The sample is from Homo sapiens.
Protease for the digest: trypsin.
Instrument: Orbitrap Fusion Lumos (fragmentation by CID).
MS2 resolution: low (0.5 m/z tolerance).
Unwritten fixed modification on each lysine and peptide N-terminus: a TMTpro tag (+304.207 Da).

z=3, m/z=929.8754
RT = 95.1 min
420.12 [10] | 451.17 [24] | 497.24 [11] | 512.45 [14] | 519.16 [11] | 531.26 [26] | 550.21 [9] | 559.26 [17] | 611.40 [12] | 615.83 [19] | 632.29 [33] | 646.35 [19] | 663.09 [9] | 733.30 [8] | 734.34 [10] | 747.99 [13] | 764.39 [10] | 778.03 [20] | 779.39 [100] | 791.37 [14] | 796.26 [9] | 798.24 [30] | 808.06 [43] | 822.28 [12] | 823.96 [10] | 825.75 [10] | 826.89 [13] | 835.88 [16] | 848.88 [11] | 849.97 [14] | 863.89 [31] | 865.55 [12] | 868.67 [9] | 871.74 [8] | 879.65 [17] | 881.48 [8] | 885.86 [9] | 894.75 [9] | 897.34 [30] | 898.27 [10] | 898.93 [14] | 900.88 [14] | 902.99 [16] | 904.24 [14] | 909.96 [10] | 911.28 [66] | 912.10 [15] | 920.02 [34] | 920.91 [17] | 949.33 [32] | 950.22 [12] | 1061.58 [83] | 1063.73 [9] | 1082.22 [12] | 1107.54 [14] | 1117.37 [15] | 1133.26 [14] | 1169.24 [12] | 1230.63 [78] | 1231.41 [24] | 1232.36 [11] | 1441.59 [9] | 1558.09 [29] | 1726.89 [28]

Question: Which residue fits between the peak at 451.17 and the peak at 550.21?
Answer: The gap amounts to 99.04; the matching residue is valine (V) at residue mass 99.07.

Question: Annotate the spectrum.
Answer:
ion	m/z
y1	451.17
y2	550.21
y4	734.34
y7	1061.58
y7++	531.26
y13++	835.88
y14++	871.74
y15++	920.02
b5	791.37
b7	949.33
b9	1117.37
b10	1230.63
b15	1726.89
b15++	863.89
b21++	1169.24
b14-H2O++	798.24
y3-NH3 or b4-NH3	646.35
y12++ or b13++	779.39
b7 isotope	950.22

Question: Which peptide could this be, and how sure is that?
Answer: GSITQGTPALPQTGIPTEALVK
Estimated confidence: firm

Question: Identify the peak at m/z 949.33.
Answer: The identity of the m/z 949.33 peak is b7: the first 7 residues (GSITQGT), charge 1+.

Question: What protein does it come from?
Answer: Nuclear receptor corepressor 1 (NCOR1, O75376), residues 1163 to 1184.